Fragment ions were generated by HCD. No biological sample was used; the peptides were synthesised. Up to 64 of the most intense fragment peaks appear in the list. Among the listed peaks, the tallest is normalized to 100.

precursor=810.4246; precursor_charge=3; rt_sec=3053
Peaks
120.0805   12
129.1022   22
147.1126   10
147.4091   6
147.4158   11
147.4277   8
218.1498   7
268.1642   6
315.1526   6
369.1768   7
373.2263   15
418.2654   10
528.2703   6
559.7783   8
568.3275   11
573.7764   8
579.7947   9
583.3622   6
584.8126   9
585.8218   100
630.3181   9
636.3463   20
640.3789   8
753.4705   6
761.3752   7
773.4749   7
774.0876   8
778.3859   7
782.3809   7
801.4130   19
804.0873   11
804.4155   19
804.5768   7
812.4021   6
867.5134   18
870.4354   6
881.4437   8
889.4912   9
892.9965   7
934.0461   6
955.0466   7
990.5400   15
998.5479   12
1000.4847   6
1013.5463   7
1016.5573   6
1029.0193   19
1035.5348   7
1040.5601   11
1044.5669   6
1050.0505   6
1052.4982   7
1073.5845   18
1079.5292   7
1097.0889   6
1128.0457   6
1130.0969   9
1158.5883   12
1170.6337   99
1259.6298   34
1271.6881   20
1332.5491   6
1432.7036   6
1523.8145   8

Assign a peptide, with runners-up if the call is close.
- KMLPIGLNMC[+57.0215]TPGDQELISLAK, confident, 99%

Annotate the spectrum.
  129.1022 y1-H2O
  147.1126 y1
  218.1498 y2
  268.1642 PIG internal
  373.2263 b3
  418.2654 y4
  579.7947 b10++
  583.3622 b5
  585.8218 y11++
  630.3181 b11++
  636.3463 y12++
  640.3789 b6
  753.4705 b7
  773.4749 y7
  804.4155 precursor-H2O+++
  867.5134 b8
  998.5479 b9
  1016.5573 y9
  1029.0193 y19++
  1073.5845 y10
  1158.5883 b10
  1170.6337 y11
  1259.6298 b11
  1271.6881 y12

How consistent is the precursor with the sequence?
The calculated m/z is 810.4249, so the error is -0.3 ppm.

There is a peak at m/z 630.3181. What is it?
m/z 630.3181 is labelled b11++, which refers to the first 11 residues (KMLPIGLNMCT), charge 2+.